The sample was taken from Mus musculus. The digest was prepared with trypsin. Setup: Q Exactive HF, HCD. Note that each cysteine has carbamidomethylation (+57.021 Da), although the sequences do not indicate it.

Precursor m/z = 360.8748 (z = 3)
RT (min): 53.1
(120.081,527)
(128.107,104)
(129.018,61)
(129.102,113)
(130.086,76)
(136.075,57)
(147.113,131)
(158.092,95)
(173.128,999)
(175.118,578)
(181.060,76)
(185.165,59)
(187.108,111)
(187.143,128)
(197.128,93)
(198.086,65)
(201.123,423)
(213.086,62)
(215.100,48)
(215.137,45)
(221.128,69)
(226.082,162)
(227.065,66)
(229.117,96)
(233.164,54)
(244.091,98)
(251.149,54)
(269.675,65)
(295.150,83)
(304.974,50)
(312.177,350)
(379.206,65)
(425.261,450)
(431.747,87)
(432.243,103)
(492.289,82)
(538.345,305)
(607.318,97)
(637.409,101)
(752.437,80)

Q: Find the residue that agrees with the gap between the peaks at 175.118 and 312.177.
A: The separation is 137.059, consistent with histidine (H) at residue mass 137.059.

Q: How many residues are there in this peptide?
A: 9 residues long.

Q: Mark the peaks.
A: 158.092 [y1-NH3] | 173.128 [a2] | 175.118 [y1] | 187.108 [int. DV-CO] | 201.123 [b2] | 215.100 [int. DV] | 244.091 [int. QD] | 251.149 [int. LH] | 269.675 [y4²⁺] | 295.150 [y2-NH3] | 312.177 [y2] | 425.261 [y3] | 431.747 [y7-H2O²⁺] | 432.243 [y7-NH3²⁺] | 538.345 [y4] | 637.409 [y5] | 752.437 [y6]

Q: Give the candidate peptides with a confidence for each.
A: SLQDVLLHR
How sure: very high, 99%
Runners-up: none in contention

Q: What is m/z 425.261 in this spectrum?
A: mz=425.261; ion=y3; description=the last 3 residues (LHR), charge 1+

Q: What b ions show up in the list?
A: b2.